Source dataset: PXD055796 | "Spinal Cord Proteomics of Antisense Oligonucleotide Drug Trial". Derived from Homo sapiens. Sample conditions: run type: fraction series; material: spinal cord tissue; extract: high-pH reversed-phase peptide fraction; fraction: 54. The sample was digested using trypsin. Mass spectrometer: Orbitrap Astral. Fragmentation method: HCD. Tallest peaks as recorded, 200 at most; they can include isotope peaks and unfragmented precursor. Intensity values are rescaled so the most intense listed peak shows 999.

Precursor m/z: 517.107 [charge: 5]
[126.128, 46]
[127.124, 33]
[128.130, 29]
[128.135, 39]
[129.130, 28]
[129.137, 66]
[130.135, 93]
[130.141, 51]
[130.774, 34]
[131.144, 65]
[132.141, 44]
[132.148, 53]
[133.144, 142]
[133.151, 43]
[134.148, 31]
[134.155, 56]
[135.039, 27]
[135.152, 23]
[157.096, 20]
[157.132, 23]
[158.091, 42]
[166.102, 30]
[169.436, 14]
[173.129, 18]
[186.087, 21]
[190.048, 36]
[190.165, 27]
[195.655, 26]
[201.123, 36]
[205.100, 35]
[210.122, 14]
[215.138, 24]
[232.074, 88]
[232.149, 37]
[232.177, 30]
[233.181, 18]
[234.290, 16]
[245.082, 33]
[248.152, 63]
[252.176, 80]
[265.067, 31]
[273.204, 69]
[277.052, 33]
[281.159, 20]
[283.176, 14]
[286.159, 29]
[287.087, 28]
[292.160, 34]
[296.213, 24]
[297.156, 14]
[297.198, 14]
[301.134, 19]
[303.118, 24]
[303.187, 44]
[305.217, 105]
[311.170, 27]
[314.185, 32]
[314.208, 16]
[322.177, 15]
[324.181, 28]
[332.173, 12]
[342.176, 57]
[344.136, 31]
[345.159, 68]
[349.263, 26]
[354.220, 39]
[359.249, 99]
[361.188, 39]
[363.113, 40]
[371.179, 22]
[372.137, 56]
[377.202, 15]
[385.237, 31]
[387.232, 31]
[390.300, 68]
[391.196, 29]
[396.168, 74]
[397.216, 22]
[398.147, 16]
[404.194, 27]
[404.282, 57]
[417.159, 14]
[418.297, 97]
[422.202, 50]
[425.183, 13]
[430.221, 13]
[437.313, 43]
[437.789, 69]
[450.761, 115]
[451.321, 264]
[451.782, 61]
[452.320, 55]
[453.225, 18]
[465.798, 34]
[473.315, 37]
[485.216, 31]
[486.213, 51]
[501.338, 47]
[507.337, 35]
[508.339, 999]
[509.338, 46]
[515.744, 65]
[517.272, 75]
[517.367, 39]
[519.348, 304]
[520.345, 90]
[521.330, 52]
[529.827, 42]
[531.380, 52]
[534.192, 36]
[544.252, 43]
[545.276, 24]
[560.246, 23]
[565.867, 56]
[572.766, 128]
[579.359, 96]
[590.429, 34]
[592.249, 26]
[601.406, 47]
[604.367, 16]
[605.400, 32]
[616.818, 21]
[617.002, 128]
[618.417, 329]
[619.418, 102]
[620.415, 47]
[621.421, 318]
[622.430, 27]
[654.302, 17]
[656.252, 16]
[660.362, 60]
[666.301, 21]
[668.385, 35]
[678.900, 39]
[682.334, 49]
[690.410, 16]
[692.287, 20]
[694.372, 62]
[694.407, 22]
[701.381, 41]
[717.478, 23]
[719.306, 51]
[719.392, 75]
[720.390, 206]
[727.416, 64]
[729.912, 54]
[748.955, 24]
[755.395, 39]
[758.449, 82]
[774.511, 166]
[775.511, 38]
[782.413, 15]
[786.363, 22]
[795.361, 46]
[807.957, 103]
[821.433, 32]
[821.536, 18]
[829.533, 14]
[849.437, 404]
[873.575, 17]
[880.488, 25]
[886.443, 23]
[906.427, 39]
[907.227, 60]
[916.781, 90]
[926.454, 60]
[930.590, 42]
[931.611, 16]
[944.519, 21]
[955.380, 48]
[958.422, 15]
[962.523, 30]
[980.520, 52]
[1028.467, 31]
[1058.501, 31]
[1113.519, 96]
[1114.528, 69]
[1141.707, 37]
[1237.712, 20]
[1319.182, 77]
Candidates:
  (tmtpro)-ITVVGVGQVGMAC(cam)AISILGK(tmtpro) (90%)
Elemental formula: C102[13C]14H203N25[15N]4O31S2 | Calculated monoisotopic mass: 2580.4992 Da | Bond coverage: 11 of 19 | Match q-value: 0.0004 | Protein: L-lactate dehydrogenase B chain (LDHB, P07195) | Location: 24-43 | Taxon: Homo sapiens | Residues the ladder does not order: Q8-I15, S16-I17
Identified fragments: reporter ion (126.128), reporter ion (127.124), reporter ion (128.130), reporter ion (128.135), reporter ion (129.130), reporter ion (129.137), reporter ion (130.135), reporter ion (130.141), reporter ion (131.144), reporter ion (132.141), reporter ion (132.148), reporter ion (133.144), reporter ion (133.151), reporter ion (134.148), reporter ion (134.155), reporter ion (135.152), intact tag (305.217), internal ISI (314.208), internal GVGQ (342.176), internal C(cam)AI (345.159), y4-NH3^2 (359.249), internal MAC(cam) (363.113), a1 (390.300), b1 (418.297), y1 (451.321), y1 13C (452.320), b2-H2O (501.338), y2 (508.339), y2 13C (509.338), b2 (519.348), a3 (590.429), b3 (618.417), b3 13C (619.418), y3 (621.421), y3 13C (622.430), b4 (717.478), b5 (774.511), b5 13C (775.511), y5 (821.536), b6 (873.575), b7 (930.590)